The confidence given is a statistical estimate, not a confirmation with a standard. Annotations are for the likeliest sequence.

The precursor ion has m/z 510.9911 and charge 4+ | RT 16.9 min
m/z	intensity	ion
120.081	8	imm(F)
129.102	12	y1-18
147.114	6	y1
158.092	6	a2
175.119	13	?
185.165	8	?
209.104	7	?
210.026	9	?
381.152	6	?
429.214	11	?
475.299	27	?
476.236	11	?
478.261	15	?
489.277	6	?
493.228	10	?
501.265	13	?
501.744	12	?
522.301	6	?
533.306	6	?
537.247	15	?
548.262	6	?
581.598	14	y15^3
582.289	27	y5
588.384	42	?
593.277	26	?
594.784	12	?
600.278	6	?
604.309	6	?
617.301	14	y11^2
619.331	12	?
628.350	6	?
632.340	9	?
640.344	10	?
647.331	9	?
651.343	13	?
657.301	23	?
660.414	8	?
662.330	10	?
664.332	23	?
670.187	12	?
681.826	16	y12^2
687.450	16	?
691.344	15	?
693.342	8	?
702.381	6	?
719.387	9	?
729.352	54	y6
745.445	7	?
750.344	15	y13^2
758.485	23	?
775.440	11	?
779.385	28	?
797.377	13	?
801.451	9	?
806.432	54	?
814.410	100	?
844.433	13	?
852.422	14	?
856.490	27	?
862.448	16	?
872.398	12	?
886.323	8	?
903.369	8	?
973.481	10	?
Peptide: NAIDQHEGGFDKFSQGYK
Certainty: good, 90%
Also possible: n/a
Modified residues: none; Chemical formula: C90H129N25O30; Calculated monoisotopic mass: 2039.9337 Da; Precursor mass error: +0.8 ppm; Share of listed intensity explained: 17%; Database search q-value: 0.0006; Precursor neutral mass: 2039.935 Da

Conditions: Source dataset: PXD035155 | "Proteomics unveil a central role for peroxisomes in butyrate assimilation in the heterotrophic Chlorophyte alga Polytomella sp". Sample: Polytomella sp. SAG 198.80. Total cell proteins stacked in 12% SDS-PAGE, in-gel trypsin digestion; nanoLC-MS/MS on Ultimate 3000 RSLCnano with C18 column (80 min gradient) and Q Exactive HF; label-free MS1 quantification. Recorded for this sample: strain: SAG 198.80; material: cells; medium: HAP medium with acetate (1 gC/L); time: exponential growth phase. Proteolysis: trypsin. Run on Q Exactive HF.